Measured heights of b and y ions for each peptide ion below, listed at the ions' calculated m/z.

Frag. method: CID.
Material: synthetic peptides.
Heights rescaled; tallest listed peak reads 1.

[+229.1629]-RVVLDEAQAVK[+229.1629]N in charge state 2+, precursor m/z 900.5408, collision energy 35
<peaks>
1414.81 0.030 "y11"
1315.74 0.020 "y10"
1310.76 0.110 "b10"
1216.67 0.020 "y9"
1211.69 0.050 "b9"
1140.66 0.050 "b8"
1103.59 0.040 "y8"
1012.60 0.030 "b7"
988.56 0.440 "y7"
941.56 0.080 "b6"
859.52 0.090 "y6"
834.51 0.660 "b11++"
812.52 1.000 "b5"
788.48 0.020 "y5"
697.49 0.070 "b4"
660.42 0.040 "y4"
655.89 0.020 "b10++"
606.35 0.010 "b9++"
589.39 0.030 "y3"
584.41 0.020 "b3"
490.32 0.080 "y2"
485.34 0.010 "b2"
386.27 0.030 "b1"
</peaks>

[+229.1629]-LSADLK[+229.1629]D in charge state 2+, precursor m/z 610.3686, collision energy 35
<peaks>
877.48 0.640 "y6"
790.45 0.180 "y5"
729.43 0.120 "b5"
719.41 0.170 "y4"
616.35 1.000 "b4"
604.39 0.760 "y3"
543.85 0.780 "b6++"
501.32 0.170 "b3"
491.30 0.160 "y2"
430.29 0.190 "b2"
343.25 0.320 "b1"
</peaks>

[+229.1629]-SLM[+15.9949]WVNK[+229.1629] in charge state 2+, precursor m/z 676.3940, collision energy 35
<peaks>
922.50 0.333 "y5"
862.47 0.333 "b5"
775.47 1.000 "y4"
763.40 0.333 "b4"
589.39 0.667 "y3"
577.32 0.333 "b3"
490.32 1.000 "y2"
430.29 1.000 "b2"
376.28 0.667 "y1"
317.20 0.667 "b1"
</peaks>

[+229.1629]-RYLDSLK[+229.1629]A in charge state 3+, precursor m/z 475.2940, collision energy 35
<peaks>
777.45 0.030 "b4"
762.46 0.020 "y5"
662.42 0.010 "b3"
647.43 0.520 "y4"
560.40 0.090 "y3"
489.28 0.040 "b6++"
447.31 0.180 "y2"
438.27 0.050 "y6++"
432.74 0.140 "b5++"
389.23 1.000 "b4++"
386.27 0.040 "b1"
331.71 0.030 "b3++"
275.17 0.020 "b2++"
193.64 0.020 "b1++"
</peaks>

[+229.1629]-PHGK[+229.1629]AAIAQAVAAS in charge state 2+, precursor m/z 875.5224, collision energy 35
<peaks>
1332.82 0.010 "b9"
1286.76 0.020 "y12"
1204.76 0.030 "b8"
1133.72 0.050 "b7"
1020.64 0.020 "b6"
949.60 0.100 "b5"
823.00 1.000 "b13++"
801.45 0.020 "y9"
787.48 0.990 "b12++"
751.96 0.940 "b11++"
730.41 0.010 "y8"
712.41 0.010 "y13++"
702.43 0.800 "b10++"
666.91 0.390 "b9++"
643.89 0.020 "y12++"
615.37 0.030 "y11++"
602.88 0.080 "b8++"
567.36 0.130 "b7++"
521.30 0.030 "b3"
464.28 0.020 "b2"
</peaks>

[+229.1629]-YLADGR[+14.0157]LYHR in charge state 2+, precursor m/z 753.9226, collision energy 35
<peaks>
1332.73 0.200 "b9"
1195.67 0.030 "b8"
1032.60 0.020 "b7"
919.52 0.030 "b6"
815.46 0.620 "y6"
692.38 1.000 "b4"
666.87 0.190 "b9++"
598.34 0.010 "b8++"
588.33 0.040 "y4"
577.35 0.050 "b3"
557.81 0.010 "y9++"
506.32 0.040 "b2"
475.24 0.020 "y3"
465.75 0.020 "y7++"
460.26 0.010 "b6++"
408.24 0.060 "y6++"
393.23 0.050 "b1"
312.18 0.030 "y2"
</peaks>

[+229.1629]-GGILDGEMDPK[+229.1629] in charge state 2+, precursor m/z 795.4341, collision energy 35
<peaks>
1246.66 0.010 "y9"
1214.59 0.010 "b10"
1133.57 0.010 "y8"
1117.54 1.000 "b9"
1020.49 0.030 "y7"
1002.51 0.020 "b8"
905.46 0.110 "y6"
871.47 0.040 "b7"
719.40 0.020 "y4"
685.41 0.220 "b5"
570.38 0.020 "b4"
473.33 0.840 "y2"
457.30 0.020 "b3"
376.28 0.060 "y1"
344.21 0.010 "b2"
</peaks>

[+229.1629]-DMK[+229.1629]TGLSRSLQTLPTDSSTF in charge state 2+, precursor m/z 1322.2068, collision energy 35
<peaks>
1890.09 0.100 "b13"
1810.92 0.020 "y17"
1777.00 0.020 "b12"
1709.87 0.030 "y16"
1675.96 0.030 "b11"
1547.90 0.020 "b10"
1539.76 0.020 "y14"
1452.73 0.010 "y13"
1347.78 0.010 "b8"
1239.67 0.040 "b19++"
1209.60 0.010 "y11"
1191.68 0.010 "b7"
1189.14 0.050 "b18++"
1150.11 0.340 "y19++"
1145.63 0.030 "b17++"
1104.65 0.020 "b6"
1102.11 1.000 "b16++"
1084.59 0.020 "y18++"
1044.60 0.030 "b15++"
994.07 0.020 "b14++"
991.56 0.010 "b5"
945.55 0.170 "b13++"
934.54 0.020 "b4"
889.01 0.070 "b12++"
867.41 0.060 "y8"
838.48 0.050 "b11++"
833.50 0.030 "b3"
774.45 0.010 "b10++"
754.33 0.090 "y7"
</peaks>

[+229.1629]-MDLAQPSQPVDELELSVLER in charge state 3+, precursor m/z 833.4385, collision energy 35
<peaks>
1526.81 0.011 "y13"
1398.75 0.183 "y12"
1301.69 0.021 "y11"
1296.68 0.032 "b10"
1202.63 0.075 "y10"
1197.61 0.021 "b9"
1100.56 0.355 "b8"
1087.60 0.021 "y9"
1069.55 0.021 "y19++"
1012.04 0.011 "y18++"
972.50 0.065 "b7"
958.56 0.075 "y8"
955.50 0.032 "y17++"
919.98 0.065 "y16++"
885.47 0.032 "b6"
855.95 0.280 "y15++"
845.47 0.172 "y7"
807.42 0.086 "y14++"
788.42 1.000 "b5"
763.91 0.075 "y13++"
716.43 0.172 "y6"
699.88 0.376 "y12++"
660.36 0.151 "b4"
603.35 0.312 "y5"
601.82 0.021 "y10++"
589.32 0.043 "b3"
544.30 0.021 "y9++"
516.31 0.215 "y4"
476.24 0.021 "b2"
423.24 0.011 "y7++"
417.25 0.129 "y3"
361.21 0.011 "b1"
304.16 0.065 "y2"
</peaks>

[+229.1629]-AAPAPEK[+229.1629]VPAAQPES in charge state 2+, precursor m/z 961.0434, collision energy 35
<peaks>
1620.88 0.030 "y14"
1589.94 0.060 "b12"
1549.84 0.140 "y13"
1461.88 0.060 "b11"
1390.85 0.030 "b10"
1381.75 0.100 "y11"
1222.76 0.360 "b8"
1155.66 0.030 "y9"
1123.69 0.090 "b7"
908.52 0.240 "b14++"
844.00 0.060 "b13++"
810.94 0.030 "y14++"
798.40 0.100 "y8"
795.47 1.000 "b12++"
775.42 0.050 "y13++"
766.43 0.070 "b6"
731.45 0.300 "b11++"
726.90 0.020 "y12++"
699.33 0.150 "y7"
695.93 0.200 "b10++"
691.38 0.010 "y11++"
660.41 0.040 "b9++"
642.85 0.020 "y10++"
611.88 0.190 "b8++"
562.35 0.070 "b7++"
540.33 0.090 "b4"
469.30 0.020 "b3"
460.20 0.020 "y4"
372.24 0.150 "b2"
332.15 0.030 "y3"
301.21 0.060 "b1"
</peaks>

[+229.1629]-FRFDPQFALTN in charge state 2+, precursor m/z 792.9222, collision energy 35
<peaks>
1351.74 0.130 "b9"
1238.65 0.150 "b8"
1208.61 0.010 "y10"
1167.61 0.100 "b7"
1020.55 0.100 "b6"
892.49 0.010 "b5"
795.44 0.690 "b4"
726.90 0.690 "b10++"
693.36 0.020 "y6"
680.41 0.090 "b3"
676.37 0.800 "b9++"
619.83 1.000 "b8++"
604.81 0.010 "y10++"
584.31 0.240 "b7++"
565.30 0.050 "y5"
533.34 0.110 "b2"
510.78 0.100 "b6++"
446.75 0.010 "b5++"
377.24 0.080 "b1"
347.19 0.020 "y3"
234.11 0.020 "y2"
</peaks>

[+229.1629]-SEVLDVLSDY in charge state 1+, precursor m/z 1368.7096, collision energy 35
<peaks>
1187.64 0.990 "b9"
1072.61 0.190 "b8"
985.58 0.570 "b7"
872.49 0.620 "b6"
773.42 1.000 "b5"
658.40 0.130 "b4"
545.31 0.120 "b3"
446.24 0.090 "b2"
</peaks>

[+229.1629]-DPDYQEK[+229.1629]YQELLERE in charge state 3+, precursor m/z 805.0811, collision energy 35
<peaks>
1079.54 0.040 "y8"
1055.54 0.150 "b13++"
1035.02 1.000 "y14++"
991.02 0.080 "b12++"
986.50 0.010 "y13++"
977.44 0.070 "b6"
934.48 0.170 "b11++"
928.98 0.890 "y12++"
916.47 0.030 "y7"
877.94 0.220 "b10++"
848.40 0.030 "b5"
847.45 0.020 "y11++"
813.41 0.030 "b9++"
788.41 0.030 "y6"
783.42 0.070 "y10++"
749.38 0.080 "b8++"
720.34 0.030 "b4"
718.90 0.200 "y9++"
667.85 0.100 "b7++"
659.37 0.100 "y5"
557.28 0.310 "b3"
546.29 0.020 "y4"
433.20 0.010 "y3"
345.20 0.220 "b1"
304.16 0.030 "y2"
273.65 0.030 "y4++"
</peaks>